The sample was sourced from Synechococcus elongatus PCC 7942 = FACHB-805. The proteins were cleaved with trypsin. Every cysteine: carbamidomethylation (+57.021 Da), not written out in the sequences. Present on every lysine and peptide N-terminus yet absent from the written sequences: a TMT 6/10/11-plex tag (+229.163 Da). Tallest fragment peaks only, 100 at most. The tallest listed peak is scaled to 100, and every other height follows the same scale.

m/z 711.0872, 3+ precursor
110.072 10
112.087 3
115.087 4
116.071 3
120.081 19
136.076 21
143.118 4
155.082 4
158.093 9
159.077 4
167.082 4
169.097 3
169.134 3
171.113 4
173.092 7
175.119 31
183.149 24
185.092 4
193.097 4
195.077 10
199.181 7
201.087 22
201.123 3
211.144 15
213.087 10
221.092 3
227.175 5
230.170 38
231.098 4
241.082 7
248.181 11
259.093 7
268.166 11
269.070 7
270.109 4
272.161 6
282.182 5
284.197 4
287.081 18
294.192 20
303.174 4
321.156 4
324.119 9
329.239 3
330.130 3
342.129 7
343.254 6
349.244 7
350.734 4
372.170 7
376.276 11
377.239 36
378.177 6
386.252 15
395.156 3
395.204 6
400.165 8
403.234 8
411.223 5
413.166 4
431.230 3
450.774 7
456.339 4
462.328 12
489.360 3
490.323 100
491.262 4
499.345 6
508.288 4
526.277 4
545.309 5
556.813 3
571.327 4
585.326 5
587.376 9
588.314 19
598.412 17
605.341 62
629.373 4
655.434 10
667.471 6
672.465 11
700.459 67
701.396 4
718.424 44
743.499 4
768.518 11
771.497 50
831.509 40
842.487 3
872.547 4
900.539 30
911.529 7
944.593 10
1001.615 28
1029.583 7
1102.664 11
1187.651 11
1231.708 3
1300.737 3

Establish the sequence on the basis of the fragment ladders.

From precursor m/z 711.0872 and charge 3+, the neutral mass comes to 2130.240 Da.

y ions in order from the C-terminus, measured from water plus a proton (19.018):
y1 175.119: +156.101 = R
y3 395.204: +220.085 = maybe G + Y; order not shown
y4 508.288: +113.084 = L/I
y5 605.341: +97.053 = P
y6 718.424: +113.083 = L/I
y7 831.509: +113.085 = L/I
y8 944.593: +113.084 = L/I
y9 1001.615: +57.022 = G
y10 1102.664: +101.049 = T
y11 1231.708: +129.044 = E
Gap between the last y ion and the whole peptide (MH+): 899.54 = residues not identified by this step

With a proton (1.007) as the starting point, the b ladder from the N-terminus reads:
b1 377.239: +376.232 = F with the terminal +229.16
b2 490.323: +113.084 = L/I
b3 587.376: +97.053 = P
b4 700.459: +113.083 = L/I
b5 771.497: +71.038 = A
b6 900.539: +129.042 = E
b7 1029.583: +129.044 = E
b9 1187.651: +158.068 = maybe A + S, or G + T; order not shown
b10 1300.737: +113.086 = L/I

These steps get as far as FLPLAEETGLLLPL(220.085 Da)R, leaving the gaps open. L = Leu or Ile.

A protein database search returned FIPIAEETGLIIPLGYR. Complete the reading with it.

220.085: GY, 220.085 by calculation
Whole peptide: calculated 2130.229 Da, measured 2130.240.

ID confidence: secure, 99%
What each peak is: y1 +R at 175.12, y3 +GY at 395.20, y4 +L at 508.29, y5 +P at 605.34, y5++ at 303.17, y6 +I at 718.42, y7 +I at 831.51, y8 +L at 944.59, y9 +G at 1001.62, y10 +T at 1102.66, y11 +E at 1231.71, b1 +F at 377.24, b2 +I at 490.32, b3 +P at 587.38, b4 +I at 700.46, b5 +A at 771.50, b6 +E at 900.54, b7 +E at 1029.58, b9 +TG at 1187.65, b10 +L at 1300.74, y1-NH3 at 158.09, y2-NH3 at 321.16, y3-NH3 at 378.18, y4-NH3 at 491.26, y5-NH3 at 588.31, y6-NH3 at 701.40, a1 at 349.24, a2 at 462.33, a4 at 672.47, a5 at 743.50, a6 at 872.55, internal-GL-CO at 143.12, internal-TG at 159.08, internal-GL at 171.11, internal-AE-CO at 173.09, internal-IP-CO at 183.15, internal-GY-CO at 193.10, internal-LI-CO at 199.18, internal-AE at 201.09, internal-IP at 211.14, internal-ET-H2O at 213.09, internal-GY at 221.09, internal-LI at 227.18, internal-ET at 231.10, internal-EE-H2O at 241.08, internal-EE at 259.09, internal-PLG at 268.17, internal-TGL at 272.16, internal-PIA at 282.18, internal-GLI at 284.20, internal-AEE at 330.13, internal-PIAE at 411.22, internal-PLGY at 431.23, immonium R-NH3 at 112.09, immonium F at 120.08, immonium Y at 136.08, tag ion at 230.17